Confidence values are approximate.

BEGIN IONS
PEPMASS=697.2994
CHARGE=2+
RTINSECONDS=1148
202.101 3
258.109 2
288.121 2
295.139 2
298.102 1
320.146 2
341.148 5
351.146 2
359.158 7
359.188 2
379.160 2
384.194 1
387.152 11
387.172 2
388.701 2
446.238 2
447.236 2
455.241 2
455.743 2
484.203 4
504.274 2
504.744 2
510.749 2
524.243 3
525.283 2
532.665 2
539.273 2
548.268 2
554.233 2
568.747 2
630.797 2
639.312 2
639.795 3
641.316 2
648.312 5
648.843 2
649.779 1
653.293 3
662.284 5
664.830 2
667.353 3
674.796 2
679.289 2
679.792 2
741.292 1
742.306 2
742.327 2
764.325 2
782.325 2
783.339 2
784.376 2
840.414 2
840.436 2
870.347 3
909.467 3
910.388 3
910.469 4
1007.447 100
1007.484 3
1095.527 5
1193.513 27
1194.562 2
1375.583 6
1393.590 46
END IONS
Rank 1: AEGEPQEES[Phospho]PLK - 99%
Modified residues: phosphorylation on S9
Theoretical neutral mass: 1392.5810 Da
Precursor error: +2.3 ppm
Explained intensity: 70%
Cleavages seen: 7 of 11
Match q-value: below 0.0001
Protein match: Bcl-2-associated transcription factor 1 (BCLAF1, Q9NYF8)
Position in protein: 169-180
Species: Homo sapiens
Fragment annotation:
- 258.11: b3
- 359.16: a4
- 387.15: b4
- 455.24: y8-H3PO4++
- 455.74: y8-H3PO4++ 13C
- 484.20: b5
- 524.24: y4
- 548.27: y10-H3PO4++
- 568.75: y9++
- 648.31: precursor-H3PO4++
- 653.29: y5
- 741.29: b7
- 764.33: y6-H2O
- 782.33: y6
- 870.35: b8
- 909.47: y8-H3PO4
- 910.39: y7
- 1007.45: y8
- 1095.53: y10-H3PO4
- 1193.51: y10
- 1393.59: precursor

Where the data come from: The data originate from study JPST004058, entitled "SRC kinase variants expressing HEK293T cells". This sample is of Homo sapiens origin. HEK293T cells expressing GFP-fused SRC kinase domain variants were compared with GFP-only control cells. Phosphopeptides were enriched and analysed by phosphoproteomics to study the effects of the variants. Sample details: strain: HEK293T; material: cell lysate; extract: TiO2 phosphopeptide enrichment. Proteins were digested with trypsin.